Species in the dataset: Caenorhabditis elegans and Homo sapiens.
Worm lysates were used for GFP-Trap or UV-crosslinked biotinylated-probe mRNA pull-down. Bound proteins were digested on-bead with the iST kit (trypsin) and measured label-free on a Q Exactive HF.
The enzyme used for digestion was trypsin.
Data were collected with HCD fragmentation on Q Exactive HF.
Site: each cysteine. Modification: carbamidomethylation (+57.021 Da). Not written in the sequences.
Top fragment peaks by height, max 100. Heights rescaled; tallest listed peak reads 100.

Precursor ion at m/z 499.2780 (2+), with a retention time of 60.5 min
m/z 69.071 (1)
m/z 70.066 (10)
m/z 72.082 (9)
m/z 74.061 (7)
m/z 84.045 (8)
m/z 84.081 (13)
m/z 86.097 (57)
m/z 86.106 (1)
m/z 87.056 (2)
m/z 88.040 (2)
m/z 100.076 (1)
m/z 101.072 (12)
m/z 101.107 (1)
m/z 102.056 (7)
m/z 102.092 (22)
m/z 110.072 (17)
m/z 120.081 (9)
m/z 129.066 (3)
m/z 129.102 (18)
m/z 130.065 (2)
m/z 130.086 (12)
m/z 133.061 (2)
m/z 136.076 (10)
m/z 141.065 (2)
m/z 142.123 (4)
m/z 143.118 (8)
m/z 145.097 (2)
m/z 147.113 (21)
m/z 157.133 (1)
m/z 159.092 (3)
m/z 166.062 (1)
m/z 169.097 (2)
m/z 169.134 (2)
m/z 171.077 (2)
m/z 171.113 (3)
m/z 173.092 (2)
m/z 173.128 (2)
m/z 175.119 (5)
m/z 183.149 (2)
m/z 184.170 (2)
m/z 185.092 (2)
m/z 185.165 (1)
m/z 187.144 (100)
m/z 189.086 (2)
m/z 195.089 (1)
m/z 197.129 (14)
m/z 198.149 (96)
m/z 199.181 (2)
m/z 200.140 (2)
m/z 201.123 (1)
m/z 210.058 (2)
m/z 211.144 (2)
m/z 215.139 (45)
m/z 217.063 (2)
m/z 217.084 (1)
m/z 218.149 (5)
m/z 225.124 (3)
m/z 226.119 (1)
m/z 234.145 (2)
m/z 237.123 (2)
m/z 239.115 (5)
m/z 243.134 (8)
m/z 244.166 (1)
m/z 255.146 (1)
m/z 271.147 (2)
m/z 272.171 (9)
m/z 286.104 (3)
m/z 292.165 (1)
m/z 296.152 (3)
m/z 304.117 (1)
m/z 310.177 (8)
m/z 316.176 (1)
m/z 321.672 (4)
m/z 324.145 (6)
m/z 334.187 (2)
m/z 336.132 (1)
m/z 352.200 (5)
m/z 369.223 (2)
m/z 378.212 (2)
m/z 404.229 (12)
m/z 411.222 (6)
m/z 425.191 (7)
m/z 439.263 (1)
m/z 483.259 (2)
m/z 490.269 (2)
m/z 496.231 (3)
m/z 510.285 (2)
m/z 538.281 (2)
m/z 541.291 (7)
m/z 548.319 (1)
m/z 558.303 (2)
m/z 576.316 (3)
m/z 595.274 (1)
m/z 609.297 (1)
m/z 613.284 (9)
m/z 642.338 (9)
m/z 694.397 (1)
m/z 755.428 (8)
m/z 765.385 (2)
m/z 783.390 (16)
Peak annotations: 147.113 is y(1)+ +K, 218.149 is y(2)+ +A, 404.229 is y(3)+ +W, 541.291 is y(4)+ +H, 271.147 is y(4)++, 642.338 is y(5)+ +T, 321.672 is y(5)++, 755.428 is y(6)+ +L, 378.212 is y(6)++, 243.134 is b(2)+ +EL, 129.102 is y(1)-H2O+, 130.086 is y(1)-NH3+, 200.140 is y(2)-H2O+, 201.123 is y(2)-NH3+, 225.124 is b(2)-H2O+, 439.263 is b(4)-H2O+, 576.316 is b(5)-H2O+, 102.056 is a(1)+, 215.139 is a(2)+, 490.269 is precursor-H2O++, 334.187 is internal LTH-H2O, 352.200 is internal LTH, 425.191 is internal THW, 496.231 is internal THWA, 538.281 is internal LTHW, 74.061 is immonium T, 84.045 is immonium E-H2O, 84.081 is immonium K-NH3, 86.097 is immonium L/I, 101.107 is immonium K, 110.072 is immonium H, 159.092 is immonium W
Leading candidate: ELLTHWAK, 99%
Mods: none | Calculated mass: 996.5393 Da | Matched intensity: 40% | Backbone bonds with an ion: 6 of 7 | From protein: NADH dehydrogenase [ubiquinone] 1 beta subcomplex subunit 9 (C16A3.5, Q18036) | Protein's organism: Caenorhabditis elegans | Order taken from the database: E1-L2